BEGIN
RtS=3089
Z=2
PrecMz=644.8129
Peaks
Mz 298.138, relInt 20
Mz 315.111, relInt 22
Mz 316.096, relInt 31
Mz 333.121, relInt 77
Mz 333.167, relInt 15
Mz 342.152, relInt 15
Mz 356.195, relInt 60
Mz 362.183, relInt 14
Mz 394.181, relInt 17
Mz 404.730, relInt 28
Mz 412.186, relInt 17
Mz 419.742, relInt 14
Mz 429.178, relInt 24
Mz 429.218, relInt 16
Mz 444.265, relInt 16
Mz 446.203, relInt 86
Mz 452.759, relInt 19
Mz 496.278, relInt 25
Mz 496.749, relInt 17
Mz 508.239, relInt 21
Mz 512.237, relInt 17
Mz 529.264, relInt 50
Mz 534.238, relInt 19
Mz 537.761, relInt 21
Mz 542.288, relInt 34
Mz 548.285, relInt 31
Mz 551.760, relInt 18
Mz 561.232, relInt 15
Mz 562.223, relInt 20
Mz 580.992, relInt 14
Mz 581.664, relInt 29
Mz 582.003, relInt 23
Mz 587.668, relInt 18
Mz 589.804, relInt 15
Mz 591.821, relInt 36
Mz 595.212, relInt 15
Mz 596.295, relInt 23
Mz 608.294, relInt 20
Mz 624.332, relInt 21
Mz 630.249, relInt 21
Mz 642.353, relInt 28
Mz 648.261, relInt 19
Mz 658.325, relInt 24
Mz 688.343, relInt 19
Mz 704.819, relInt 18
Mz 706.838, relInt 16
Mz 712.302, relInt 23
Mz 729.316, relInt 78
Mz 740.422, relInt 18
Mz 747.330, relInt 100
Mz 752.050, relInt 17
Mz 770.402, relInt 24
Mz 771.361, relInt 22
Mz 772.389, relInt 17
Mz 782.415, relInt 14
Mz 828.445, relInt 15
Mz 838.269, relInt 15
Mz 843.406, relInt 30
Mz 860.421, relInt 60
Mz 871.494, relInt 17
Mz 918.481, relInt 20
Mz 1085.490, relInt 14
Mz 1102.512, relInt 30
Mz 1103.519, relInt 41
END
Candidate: NW[Dioxidation]IDSVINQPA, probability 90%
Modifications: dioxidation on W2; Molecular formula: C56H85N15O20; Monoisotopic mass: 1287.6095 Da; Backbone bonds with an ion: 7 of 10; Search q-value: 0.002; Protein match: Azurocidin (AZU1, A0AAA9RU90); Protein positions: 442-452; Protein's organism: Bos taurus
Matched peaks: b6 = 747.330 | b3 = 446.203 | b6-H2O = 729.316 | b2 = 333.121 | b7 = 860.421 | int INQ = 356.195 | b9+i = 1103.519 | y5 = 542.288 | b2-NH3 = 316.096 | b9 = 1102.512 | y8 = 843.406 | b3-NH3 = 429.178 | b2-H2O = 315.111 | y6-NH3 = 624.332 | b5-H2O = 630.249 | y3-NH3 = 298.138 | b5 = 648.261 | y4-NH3 = 412.186 | y4 = 429.218 | b4 = 561.232 | b9-NH3 = 1085.490

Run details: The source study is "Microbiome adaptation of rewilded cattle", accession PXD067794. The sample derives from Bos taurus. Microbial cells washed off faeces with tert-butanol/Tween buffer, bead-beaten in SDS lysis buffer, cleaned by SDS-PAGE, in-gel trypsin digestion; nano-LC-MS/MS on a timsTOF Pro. The sample: material: feces; setting: rewilded free-ranging herd, forest and coastal foraging; extract: microbial cell protein, in-gel tryptic digest. Proteins were proteolysed with trypsin. Instrument used: timsTOF Pro.